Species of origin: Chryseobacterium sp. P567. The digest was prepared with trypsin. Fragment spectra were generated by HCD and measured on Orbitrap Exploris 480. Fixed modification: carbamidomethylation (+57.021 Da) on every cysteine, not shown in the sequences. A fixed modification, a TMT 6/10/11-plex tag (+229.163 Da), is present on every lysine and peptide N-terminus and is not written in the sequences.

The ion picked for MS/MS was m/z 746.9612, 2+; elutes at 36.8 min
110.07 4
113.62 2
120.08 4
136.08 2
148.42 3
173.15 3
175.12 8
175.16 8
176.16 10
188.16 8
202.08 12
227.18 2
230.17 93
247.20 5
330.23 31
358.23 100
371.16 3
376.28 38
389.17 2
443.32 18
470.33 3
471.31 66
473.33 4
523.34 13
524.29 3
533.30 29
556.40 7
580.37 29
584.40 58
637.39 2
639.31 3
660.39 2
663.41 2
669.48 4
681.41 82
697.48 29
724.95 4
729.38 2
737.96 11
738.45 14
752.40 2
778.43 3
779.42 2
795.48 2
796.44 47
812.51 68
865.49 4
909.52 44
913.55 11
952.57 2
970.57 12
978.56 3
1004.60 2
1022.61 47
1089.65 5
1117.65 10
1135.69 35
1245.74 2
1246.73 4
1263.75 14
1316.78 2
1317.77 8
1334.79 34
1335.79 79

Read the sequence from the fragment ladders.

The neutral mass of the precursor (m/z 746.9612, 2+) is 1491.908 Da.

From a start of water plus a proton (19.018), the y ions read from the C-terminal end:
y1 376.28: +357.26 = K(+229.16)
y2 523.34: +147.06 = F
y3 580.37: +57.03 = G
y4 681.41: +101.04 = T
y5 796.44: +115.03 = D
y6 909.52: +113.08 = L/I
y7 1022.61: +113.09 = L/I
y8 1135.69: +113.08 = L/I
From the final y ion to the whole peptide (MH+): 357.23 = Q with the terminal +229.16

b-ion ladder, read starting at the N-terminus, from a single proton (1.007):
b1 358.23: +357.22 = Q with the terminal +229.16
b2 471.31: +113.08 = L/I
b3 584.40: +113.09 = L/I
b4 697.48: +113.08 = L/I
b5 812.51: +115.03 = D
b6 913.55: +101.04 = T
b7 970.57: +57.02 = G
b8 1117.65: +147.08 = F
Last b -> MH+ - H2O (whole peptide): 357.25 = K(+229.16)

The sequence assigned to this spectrum is QILLDTGFK, and its computed mass is 1491.907 Da. These steps cannot tell L from I.

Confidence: 0.99
Annotation:
376.28,y1
523.34,y2
580.37,y3
681.41,y4
796.44,y5
909.52,y6
1022.61,y7
1135.69,y8
358.23,b1
471.31,b2
584.40,b3
697.48,b4
812.51,b5
913.55,b6
970.57,b7
1117.65,b8
663.41,y4-18
778.43,y5-18
779.42,y5-17
1004.60,y7-18
795.48,b5-17
952.57,b7-18
330.23,a1
443.32,a2
556.40,a3
669.48,a4
1089.65,a8
737.96,p-18^2
738.45,p-17^2
227.18,int. IL
120.08,immonium F
230.17,intact tag